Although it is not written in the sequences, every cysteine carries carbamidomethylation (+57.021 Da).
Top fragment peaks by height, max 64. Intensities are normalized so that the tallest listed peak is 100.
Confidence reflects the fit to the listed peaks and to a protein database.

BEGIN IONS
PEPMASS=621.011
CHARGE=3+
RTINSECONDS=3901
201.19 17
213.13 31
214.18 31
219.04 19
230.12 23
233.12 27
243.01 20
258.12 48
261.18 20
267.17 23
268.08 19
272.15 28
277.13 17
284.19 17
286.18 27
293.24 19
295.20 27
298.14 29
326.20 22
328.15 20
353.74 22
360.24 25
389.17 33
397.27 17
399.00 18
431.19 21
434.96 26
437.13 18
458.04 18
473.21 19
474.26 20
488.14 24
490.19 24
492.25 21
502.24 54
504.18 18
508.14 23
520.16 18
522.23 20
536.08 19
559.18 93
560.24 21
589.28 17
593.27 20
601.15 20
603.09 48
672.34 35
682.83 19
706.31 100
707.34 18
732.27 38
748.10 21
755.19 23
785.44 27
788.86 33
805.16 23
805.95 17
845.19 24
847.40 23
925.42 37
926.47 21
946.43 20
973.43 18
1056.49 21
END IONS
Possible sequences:
  LFQIVPVAGMVFGAAANR [near certain]
Mods: none; Elemental formula: C86H137N23O21S; Share of listed intensity explained: 32%; Bonds covered: 8 of 17; From protein: Uncharacterized protein YdbA (ydbA, P96596); Neutral mass: 1860.011 Da
Explained peaks: 706.31 is y7, 559.18 is y6, 502.24 is y5 or b4, 925.42 is b9, 389.17 is b3, 233.12 is a2, 360.24 is y3, 353.74 is y7²⁺, 1056.49 is b10, 560.24 is y6 M+1, 431.19 is y4, 926.47 is b9 M+1, 261.18 is b2, 474.26 is a4, 707.34 is y7 M+1

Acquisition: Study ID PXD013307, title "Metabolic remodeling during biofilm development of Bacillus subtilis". The sample was taken from Bacillus subtilis subsp. subtilis NCIB 3610 = ATCC 6051 = DSM 10. Sample conditions: strain: NCIB 3610; material: pellicle biofilm cells; time: 28 h. Digest: trypsin. The data were collected using HCD fragmentation. MS2 resolution: low (0.5 m/z tolerance).